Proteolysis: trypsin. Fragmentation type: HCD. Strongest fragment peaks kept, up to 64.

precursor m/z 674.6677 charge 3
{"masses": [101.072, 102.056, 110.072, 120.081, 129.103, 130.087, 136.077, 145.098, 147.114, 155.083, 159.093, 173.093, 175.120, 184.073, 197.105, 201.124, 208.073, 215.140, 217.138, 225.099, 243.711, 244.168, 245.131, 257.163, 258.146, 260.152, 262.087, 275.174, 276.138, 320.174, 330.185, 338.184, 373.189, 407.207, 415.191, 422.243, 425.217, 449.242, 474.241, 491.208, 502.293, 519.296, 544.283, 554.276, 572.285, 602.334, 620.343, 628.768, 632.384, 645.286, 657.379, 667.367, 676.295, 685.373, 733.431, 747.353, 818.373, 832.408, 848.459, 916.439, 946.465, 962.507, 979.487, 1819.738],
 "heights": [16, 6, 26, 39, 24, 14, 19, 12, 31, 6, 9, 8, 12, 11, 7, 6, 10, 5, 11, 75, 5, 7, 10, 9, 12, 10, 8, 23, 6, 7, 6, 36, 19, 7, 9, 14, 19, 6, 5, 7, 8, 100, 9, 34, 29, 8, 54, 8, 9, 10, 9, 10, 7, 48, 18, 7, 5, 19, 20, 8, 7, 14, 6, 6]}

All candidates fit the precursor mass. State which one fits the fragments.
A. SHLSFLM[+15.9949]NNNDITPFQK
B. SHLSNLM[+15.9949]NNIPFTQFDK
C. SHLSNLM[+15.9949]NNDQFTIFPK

Answer: A, SHLSFLM[+15.9949]NNNDITPFQK. b and y ions matched: 16 for A, 4 for B and 5 for C.

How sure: 99%
Peak labels:
m/z 147.114: y1 +K
m/z 275.174: y2 +Q
m/z 422.243: y3 +F
m/z 519.296: y4 +P
m/z 260.152: y4++
m/z 620.343: y5 +T
m/z 733.431: y6 +I
m/z 848.459: y7 +D
m/z 962.507: y8 +N
m/z 225.099: b2 +SH
m/z 338.184: b3 +L
m/z 425.217: b4 +S
m/z 572.285: b5 +F
m/z 685.373: b6 +L
m/z 832.408: b7 +M[+15.9949]
m/z 645.286: b11++
m/z 129.103: y1-H2O
m/z 130.087: y1-NH3
m/z 257.163: y2-H2O
m/z 258.146: y2-NH3
m/z 602.334: y5-H2O
m/z 320.174: b3-H2O
m/z 407.207: b4-H2O
m/z 554.276: b5-H2O
m/z 667.367: b6-H2O
m/z 197.105: a2
m/z 657.379: a6
m/z 201.124: LS internal
m/z 215.140: IT internal
m/z 245.131: PF internal
m/z 262.087: M[+15.9949]N internal
m/z 276.138: FQ internal
m/z 373.189: PFQ internal
m/z 474.241: TPFQ internal
m/z 101.072: immonium Q
m/z 110.072: immonium H
m/z 120.081: immonium F